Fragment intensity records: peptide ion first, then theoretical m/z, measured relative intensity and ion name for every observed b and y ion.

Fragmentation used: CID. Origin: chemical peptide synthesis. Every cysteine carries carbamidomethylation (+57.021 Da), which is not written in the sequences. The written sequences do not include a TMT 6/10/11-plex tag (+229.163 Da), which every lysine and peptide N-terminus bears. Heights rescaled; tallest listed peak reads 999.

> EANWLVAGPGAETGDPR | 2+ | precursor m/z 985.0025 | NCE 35
BEGIN PEAKS
1697.833 ... 999 = b15
1610.792 ... 20 = y16
1539.755 ... 10 = y15
1525.785 ... 10 = b13
1425.712 ... 40 = y14
1424.737 ... 40 = b12
1295.695 ... 30 = b11
1239.633 ... 40 = y13
1126.549 ... 60 = y12
1070.583 ... 100 = b8
1027.480 ... 100 = y11
1013.562 ... 210 = b7
956.443 ... 90 = y10
942.525 ... 280 = b6
899.422 ... 50 = y9
843.456 ... 200 = b5
730.372 ... 110 = b4
545.268 ... 30 = y5
544.293 ... 50 = b3
430.250 ... 20 = b2
359.213 ... 20 = b1
END PEAKS

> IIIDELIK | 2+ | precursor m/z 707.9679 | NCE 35
BEGIN PEAKS
1072.682 ... 589 = y7
1039.660 ... 280 = b7
959.597 ... 490 = y6
926.576 ... 340 = b6
846.513 ... 440 = y5
813.492 ... 310 = b5
731.486 ... 799 = y4
684.449 ... 999 = b4
602.444 ... 250 = y3
569.422 ... 260 = b3
489.360 ... 270 = y2
456.338 ... 420 = b2
376.276 ... 470 = y1
343.254 ... 450 = b1
END PEAKS

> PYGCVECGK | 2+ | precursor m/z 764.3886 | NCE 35
BEGIN PEAKS
1201.554 ... 280 = y8
1152.502 ... 140 = b8
1095.480 ... 230 = b7
1038.491 ... 999 = y7
981.469 ... 360 = y6
935.449 ... 799 = b6
821.439 ... 440 = y5
806.407 ... 370 = b5
722.370 ... 809 = y4
707.338 ... 480 = b4
601.281 ... 40 = y8^2+
593.328 ... 999 = y3
547.308 ... 290 = b3
519.749 ... 40 = y7^2+
491.238 ... 90 = y6^2+
490.286 ... 390 = b2
433.297 ... 290 = y2
376.276 ... 180 = y1
327.223 ... 20 = b1
END PEAKS

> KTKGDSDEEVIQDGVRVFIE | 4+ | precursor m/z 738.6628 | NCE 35
BEGIN PEAKS
1175.642 ... 40 = y10
1095.596 ... 10 = b14^2+
1067.086 ... 30 = b13^2+
1062.558 ... 110 = y9
1045.734 ... 40 = b3
1009.572 ... 20 = b12^2+
945.543 ... 150 = b11^2+
935.530 ... 999 = b19^3+
934.499 ... 150 = y8
897.836 ... 340 = b18^3+
889.001 ... 210 = b10^2+
848.813 ... 430 = b17^3+
839.467 ... 100 = b9^2+
819.472 ... 100 = y7
815.790 ... 130 = b16^3+
774.945 ... 10 = b8^2+
763.756 ... 90 = b15^3+
762.451 ... 20 = y6
755.392 ... 10 = y18^3+
711.726 ... 420 = b13^3+
710.424 ... 80 = b7^2+
702.380 ... 430 = y12^2+
688.476 ... 30 = b2
673.384 ... 949 = b12^3+
663.382 ... 80 = y5
652.911 ... 30 = b6^2+
637.859 ... 30 = y11^2+
630.698 ... 480 = b11^3+
609.395 ... 50 = b5^2+
593.003 ... 460 = b10^3+
588.325 ... 20 = y10^2+
587.428 ... 20 = b1
559.980 ... 90 = b9^3+
531.783 ... 20 = y9^2+
523.370 ... 20 = b3^2+
516.966 ... 20 = b8^3+
507.281 ... 10 = y4
473.952 ... 80 = b7^3+
408.213 ... 20 = y3
406.599 ... 100 = b5^3+
344.742 ... 20 = b2^2+
261.145 ... 40 = y2
END PEAKS

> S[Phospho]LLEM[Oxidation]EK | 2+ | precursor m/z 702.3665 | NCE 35
BEGIN PEAKS
1028.457 ... 150 = b6
1007.564 ... 340 = y6
899.415 ... 70 = b5
894.480 ... 220 = y5
781.396 ... 300 = y4
752.379 ... 330 = b4
652.354 ... 999 = y3
623.337 ... 350 = b3
510.253 ... 30 = b2
505.318 ... 130 = y2
397.169 ... 240 = b1
376.276 ... 310 = y1
END PEAKS

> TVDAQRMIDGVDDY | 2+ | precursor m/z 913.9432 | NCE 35
BEGIN PEAKS
1415.751 ... 10 = b11
1397.600 ... 10 = y12
1282.573 ... 150 = y11
1259.661 ... 40 = b9
1144.635 ... 30 = b8
1031.551 ... 10 = b7
900.510 ... 20 = b6
823.406 ... 999 = b13^2+
796.336 ... 10 = y7
765.893 ... 539 = b12^2+
748.838 ... 20 = y13^2+
744.409 ... 30 = b5
708.379 ... 100 = b11^2+
699.304 ... 20 = y12^2+
658.845 ... 80 = b10^2+
630.334 ... 929 = b9^2+
616.350 ... 20 = b4
572.821 ... 40 = b8^2+
545.313 ... 230 = b3
516.279 ... 20 = b7^2+
430.286 ... 20 = b2
END PEAKS

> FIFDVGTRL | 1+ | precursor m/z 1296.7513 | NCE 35
BEGIN PEAKS
1165.657 ... 440 = b8
1009.556 ... 110 = b7
920.520 ... 40 = y8
908.508 ... 100 = b6
851.486 ... 220 = b5
807.436 ... 30 = y7
752.418 ... 609 = b4
660.367 ... 50 = y6
637.391 ... 70 = b3
545.341 ... 999 = y5
490.323 ... 70 = b2
446.272 ... 30 = y4
377.239 ... 30 = b1
END PEAKS